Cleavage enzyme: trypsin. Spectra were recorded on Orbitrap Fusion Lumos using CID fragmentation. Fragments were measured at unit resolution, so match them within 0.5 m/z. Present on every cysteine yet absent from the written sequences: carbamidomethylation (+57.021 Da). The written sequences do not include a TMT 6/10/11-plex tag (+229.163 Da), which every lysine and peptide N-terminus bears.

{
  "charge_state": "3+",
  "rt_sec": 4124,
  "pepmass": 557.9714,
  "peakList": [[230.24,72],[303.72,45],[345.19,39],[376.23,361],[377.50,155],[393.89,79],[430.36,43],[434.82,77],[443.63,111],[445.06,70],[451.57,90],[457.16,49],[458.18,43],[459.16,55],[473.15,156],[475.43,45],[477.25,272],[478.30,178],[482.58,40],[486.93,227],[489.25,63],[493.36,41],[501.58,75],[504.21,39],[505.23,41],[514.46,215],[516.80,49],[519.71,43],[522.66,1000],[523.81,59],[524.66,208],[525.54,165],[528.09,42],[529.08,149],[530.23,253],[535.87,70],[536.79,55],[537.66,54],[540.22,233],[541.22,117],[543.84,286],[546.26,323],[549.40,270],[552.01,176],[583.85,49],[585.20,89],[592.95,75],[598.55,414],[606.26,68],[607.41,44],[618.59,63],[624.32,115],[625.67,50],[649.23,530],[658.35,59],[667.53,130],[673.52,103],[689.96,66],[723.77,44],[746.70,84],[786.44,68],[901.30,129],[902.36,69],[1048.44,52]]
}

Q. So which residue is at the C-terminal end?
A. Lysine, written K.

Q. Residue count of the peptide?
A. Residues: 10.

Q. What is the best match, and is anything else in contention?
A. ENEAIDFFTK (prob. 0.99)

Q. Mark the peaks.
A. y1 = 376.23, y2 = 477.25, y3 = 624.32, y5^2 = 443.63, y7^2 = 535.87, b2 = 473.15, b5 = 786.44, b6 = 901.30, b6^2 = 451.57, b7 = 1048.44, b7^2 = 524.66, b8^2 = 598.55, b9^2 = 649.23, b3-NH3 = 585.20, precursor-H2O^3 = 552.01, b6 M+1 = 902.36

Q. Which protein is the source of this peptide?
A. Granulin (A0A8D1EKT2), residues 331 to 340; it is shared, with other genes numbering 22.

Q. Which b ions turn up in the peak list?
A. b2, b5, b6, b7, b8 and b9.